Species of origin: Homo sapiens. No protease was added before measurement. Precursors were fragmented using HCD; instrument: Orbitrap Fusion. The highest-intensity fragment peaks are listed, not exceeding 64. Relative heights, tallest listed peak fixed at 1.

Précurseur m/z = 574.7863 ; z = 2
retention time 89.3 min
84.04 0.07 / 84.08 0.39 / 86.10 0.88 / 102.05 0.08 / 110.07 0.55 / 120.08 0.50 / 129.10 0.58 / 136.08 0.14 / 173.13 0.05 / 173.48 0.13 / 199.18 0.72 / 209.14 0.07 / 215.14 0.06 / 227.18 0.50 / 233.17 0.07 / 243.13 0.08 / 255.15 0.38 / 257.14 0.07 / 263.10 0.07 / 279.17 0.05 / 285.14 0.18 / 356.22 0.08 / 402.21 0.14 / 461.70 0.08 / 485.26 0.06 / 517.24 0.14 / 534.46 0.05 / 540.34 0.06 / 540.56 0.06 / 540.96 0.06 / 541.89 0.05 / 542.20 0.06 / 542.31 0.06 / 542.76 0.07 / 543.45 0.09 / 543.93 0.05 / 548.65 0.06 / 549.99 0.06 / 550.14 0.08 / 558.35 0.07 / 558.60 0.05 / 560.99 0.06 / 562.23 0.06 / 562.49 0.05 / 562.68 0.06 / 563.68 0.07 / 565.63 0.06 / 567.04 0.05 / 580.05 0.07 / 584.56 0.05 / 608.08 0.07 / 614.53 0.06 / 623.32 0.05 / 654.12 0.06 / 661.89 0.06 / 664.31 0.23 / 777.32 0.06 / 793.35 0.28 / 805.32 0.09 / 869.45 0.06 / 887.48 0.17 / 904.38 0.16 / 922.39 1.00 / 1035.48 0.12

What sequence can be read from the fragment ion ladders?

Converting the precursor at m/z 574.7863 (2+) to neutral mass gives 1147.558 Da.

Starting from water plus a proton (19.018), the y series reads from the C-terminus:
y2 255.15: +236.13 = tentatively H + V, order unknown
y3 402.21: +147.06 = F
y4 517.24: +115.03 = D
y5 664.31: +147.07 = F
y6 793.35: +129.04 = E
y7 922.39: +129.04 = E
y8 1035.48: +113.09 = L/I
Interval from the last y ion to the full peptide (MH+): 113.09 = L/I

b ladder as read from the N-terminus, with a proton (1.007) as the base:
b2 227.18: +226.17 = possibly L/I + L/I
b3 356.22: +129.04 = E
b4 485.26: +129.04 = E

These steps get as far as LLEEFDF[236.13 Da], leaving the gaps open. L stands for leucine or isoleucine, which have the same mass.

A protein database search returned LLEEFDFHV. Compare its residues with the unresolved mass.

- HV: calculated 236.127, observed 236.13
Whole peptide: calculated 1147.555 Da, measured 1147.558.

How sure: very high
Marked peaks: y7 at 922.39, Imm-L/I at 86.10, a2 at 199.18, Imm-H at 110.07, b2 at 227.18, Imm-F at 120.08, y2 at 255.15, y6 at 793.35, y5 at 664.31, FH internal at 285.14, y7-18 at 904.38, y4 at 517.24, y3 at 402.21, y8 at 1035.48, b3 at 356.22, y7(2+) at 461.70, Imm-E at 102.05, LE internal at 243.13, Imm-E-18 at 84.04, FD internal at 263.10, FH-28 internal at 257.14, b4 at 485.26, LE-28 internal at 215.14